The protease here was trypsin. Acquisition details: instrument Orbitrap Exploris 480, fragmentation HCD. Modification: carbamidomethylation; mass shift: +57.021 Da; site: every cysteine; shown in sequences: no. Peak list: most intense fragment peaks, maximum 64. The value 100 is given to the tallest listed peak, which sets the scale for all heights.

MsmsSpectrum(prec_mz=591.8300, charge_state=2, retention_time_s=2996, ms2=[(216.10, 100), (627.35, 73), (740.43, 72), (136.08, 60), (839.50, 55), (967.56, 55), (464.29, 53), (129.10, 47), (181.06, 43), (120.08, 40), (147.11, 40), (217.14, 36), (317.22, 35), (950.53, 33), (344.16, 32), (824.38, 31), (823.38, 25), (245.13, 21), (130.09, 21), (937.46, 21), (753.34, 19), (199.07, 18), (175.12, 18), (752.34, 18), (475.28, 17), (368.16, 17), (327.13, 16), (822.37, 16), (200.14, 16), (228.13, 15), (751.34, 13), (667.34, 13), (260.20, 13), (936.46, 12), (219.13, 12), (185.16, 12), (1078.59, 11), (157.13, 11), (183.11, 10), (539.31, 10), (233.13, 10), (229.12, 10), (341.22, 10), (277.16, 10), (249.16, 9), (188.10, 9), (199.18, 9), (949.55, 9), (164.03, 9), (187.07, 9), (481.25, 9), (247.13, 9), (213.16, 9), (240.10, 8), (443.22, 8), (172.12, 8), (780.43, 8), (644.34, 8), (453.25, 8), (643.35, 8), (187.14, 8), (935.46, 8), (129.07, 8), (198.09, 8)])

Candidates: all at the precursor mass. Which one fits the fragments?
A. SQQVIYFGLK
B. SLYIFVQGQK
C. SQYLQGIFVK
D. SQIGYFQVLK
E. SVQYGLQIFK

A, SQQVIYFGLK. Per candidate, the matched b and y ions number 11 for A, 1 for B, 4 for C, 5 for D and 1 for E.

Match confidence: confident
Peak assignments:
b2: 216.10
y5: 627.35
y6: 740.43
imm Y: 136.08
y7: 839.50
y8: 967.56
y4: 464.29
y1-H2O: 129.10
imm F: 120.08
y1: 147.11
y3: 317.22
y8-NH3: 950.53
b3: 344.16
y1-NH3: 130.09
b2-NH3: 199.07
internal-YFG: 368.16
b3-NH3: 327.13
internal-QV-CO: 200.14
internal-QV: 228.13
y2: 260.20
internal-VI-CO: 185.16
y9-NH3: 1078.59
internal-QVI: 341.22
internal-IY: 277.16
internal-IY-CO: 249.16
a2: 188.10
internal-IYFG: 481.25
internal-VI: 213.16
b4: 443.22
b2-H2O: 198.09